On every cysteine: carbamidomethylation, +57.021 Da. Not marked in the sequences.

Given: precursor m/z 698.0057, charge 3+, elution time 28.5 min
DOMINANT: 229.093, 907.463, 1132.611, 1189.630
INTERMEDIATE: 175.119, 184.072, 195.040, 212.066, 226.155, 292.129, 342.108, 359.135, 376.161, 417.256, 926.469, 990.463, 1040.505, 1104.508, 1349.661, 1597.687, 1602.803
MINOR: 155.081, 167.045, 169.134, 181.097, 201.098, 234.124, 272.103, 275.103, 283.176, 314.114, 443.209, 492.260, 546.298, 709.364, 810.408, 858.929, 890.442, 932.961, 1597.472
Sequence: NNFNGPVCGPKPTYENKR - 99%
Modified residues: only the fixed ones | Molecular formula: C90H138N28O28S | Error: -0.2 ppm | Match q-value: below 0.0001
Marked peaks: 155.081 is internal GP, 175.119 is y1, 201.098 is a2, 212.066 is b2-NH3, 226.155 is internal PK, 229.093 is b2, 283.176 is internal GPK, 359.135 is b3-NH3, 376.161 is b3, 417.256 is y3, 443.209 is internal CGPK, 546.298 is y4, 709.364 is y5, 810.408 is y6, 858.929 is y15(2+), 890.442 is y7-NH3, 907.463 is y7, 1132.611 is y9, 1189.630 is y10, 1349.661 is y11, 1602.803 is y14

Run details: The material is from Schistosoma mansoni. Recorded for this sample: material: esophageal fragment; time: adult, 45 days after mouse infection. Enzymatic digestion was performed using trypsin.